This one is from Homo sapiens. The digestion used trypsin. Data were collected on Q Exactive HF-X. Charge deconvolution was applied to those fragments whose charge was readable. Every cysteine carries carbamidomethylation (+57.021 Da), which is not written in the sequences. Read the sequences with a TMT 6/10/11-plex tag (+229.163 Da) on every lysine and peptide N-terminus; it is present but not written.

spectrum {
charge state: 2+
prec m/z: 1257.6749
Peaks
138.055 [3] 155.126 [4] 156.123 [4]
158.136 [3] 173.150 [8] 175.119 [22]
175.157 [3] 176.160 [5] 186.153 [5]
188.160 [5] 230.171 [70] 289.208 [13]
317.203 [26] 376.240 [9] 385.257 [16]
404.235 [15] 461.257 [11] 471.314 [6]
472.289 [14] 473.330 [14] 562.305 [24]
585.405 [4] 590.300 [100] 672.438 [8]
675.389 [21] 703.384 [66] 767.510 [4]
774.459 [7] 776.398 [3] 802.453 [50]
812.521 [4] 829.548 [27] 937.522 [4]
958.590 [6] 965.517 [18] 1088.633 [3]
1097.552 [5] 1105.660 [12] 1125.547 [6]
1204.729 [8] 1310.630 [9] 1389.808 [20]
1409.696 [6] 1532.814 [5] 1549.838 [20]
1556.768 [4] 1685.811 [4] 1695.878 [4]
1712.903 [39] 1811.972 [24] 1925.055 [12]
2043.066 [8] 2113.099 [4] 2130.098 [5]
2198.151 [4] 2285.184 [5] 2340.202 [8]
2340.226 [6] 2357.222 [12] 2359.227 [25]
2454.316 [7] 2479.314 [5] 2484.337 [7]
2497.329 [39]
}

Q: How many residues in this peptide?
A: 18 residues long.

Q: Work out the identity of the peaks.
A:
y1+ 175.119
y3+ 385.257
y4+ 472.289
y5+ 829.548
y6+ 958.590
y7+ 1105.660
y8+ 1204.729
y10+ 1389.808
y11+ 1549.838
y12+ 1712.903
y13+ 1811.972
y14+ 1925.055
y17+ 2198.151
b1+ 317.203
b2+ 404.235
b3+ 461.257
b4+ 590.300
b5+ 703.384
b6+ 802.453
b7+ 965.517
b8+ 1125.547
b10+ 1310.630
b11+ 1409.696
b12+ 1556.768
b13+ 1685.811
b14+ 2043.066
b15+ 2130.098
b17+ 2340.226
y5-NH3+ 812.521
y7-NH3+ 1088.633
y11-NH3+ 1532.814
y12-NH3+ 1695.878
a1+ 289.208
a2+ 376.240
a4+ 562.305
a5+ 675.389
a6+ 774.459
a7+ 937.522
a8+ 1097.552
intact tag 230.171

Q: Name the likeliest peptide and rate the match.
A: SSGEIVYCGQVFEKSPLR
ID confidence: firm
Could also be: none